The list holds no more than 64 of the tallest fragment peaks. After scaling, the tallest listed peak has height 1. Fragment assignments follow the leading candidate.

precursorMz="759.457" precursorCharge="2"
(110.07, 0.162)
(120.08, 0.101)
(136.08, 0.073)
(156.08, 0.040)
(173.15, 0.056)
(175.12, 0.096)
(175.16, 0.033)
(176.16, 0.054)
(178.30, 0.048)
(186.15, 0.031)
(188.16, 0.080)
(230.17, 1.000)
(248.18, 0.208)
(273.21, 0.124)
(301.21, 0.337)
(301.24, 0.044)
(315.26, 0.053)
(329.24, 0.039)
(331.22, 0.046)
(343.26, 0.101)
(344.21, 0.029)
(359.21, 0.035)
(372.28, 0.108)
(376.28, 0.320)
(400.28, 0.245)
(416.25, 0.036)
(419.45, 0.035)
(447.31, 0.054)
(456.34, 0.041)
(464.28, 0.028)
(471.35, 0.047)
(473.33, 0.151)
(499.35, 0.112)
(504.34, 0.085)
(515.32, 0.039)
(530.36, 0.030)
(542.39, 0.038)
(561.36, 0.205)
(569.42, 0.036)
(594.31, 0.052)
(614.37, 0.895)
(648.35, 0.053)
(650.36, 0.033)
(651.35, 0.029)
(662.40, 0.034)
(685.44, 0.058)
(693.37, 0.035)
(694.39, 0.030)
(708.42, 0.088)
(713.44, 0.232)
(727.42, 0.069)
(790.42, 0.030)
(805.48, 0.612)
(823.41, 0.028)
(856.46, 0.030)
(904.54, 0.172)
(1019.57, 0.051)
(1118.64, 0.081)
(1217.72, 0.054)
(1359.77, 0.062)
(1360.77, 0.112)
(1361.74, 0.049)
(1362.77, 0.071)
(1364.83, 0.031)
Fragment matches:
| m/z | ion |
|---|---|
| 376.28 | y1 |
| 447.31 | y2 |
| 504.34 | y3 |
| 561.36 | y4 |
| 708.42 | y5 |
| 805.48 | y6 |
| 904.54 | y7 |
| 1019.57 | y8 |
| 1118.64 | y9 |
| 1217.72 | y10 |
| 301.21 | b1 |
| 400.28 | b2 |
| 499.35 | b3 |
| 614.37 | b4 |
| 713.44 | b5 |
| 273.21 | a1 |
| 372.28 | a2 |
| 471.35 | a3 |
| 685.44 | a5 |
| 120.08 | Imm-F |
| 230.17 | cleaved tag |
Call: (+229.16)-AVVDVPFGGAK(+229.16) (high)
PTMs: a TMT 6/10/11-plex tag on the N-terminus and a TMT 6/10/11-plex tag on K11 | Calculated mass: 1516.9019 Da | Cleavages seen: 10 of 10 | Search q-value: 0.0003 | Precursor neutral mass: 1516.899 Da | Order taken from the database: none

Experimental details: The study's record names Homo sapiens and Mus musculus. Conditions of this sample: method: TMT isobaric labelling, high pH reversed-phase fractionation, nanoLC-MS/MS DDA; fraction: fraction 3. The proteins underwent trypsin digestion. Method used for fragmentation: HCD.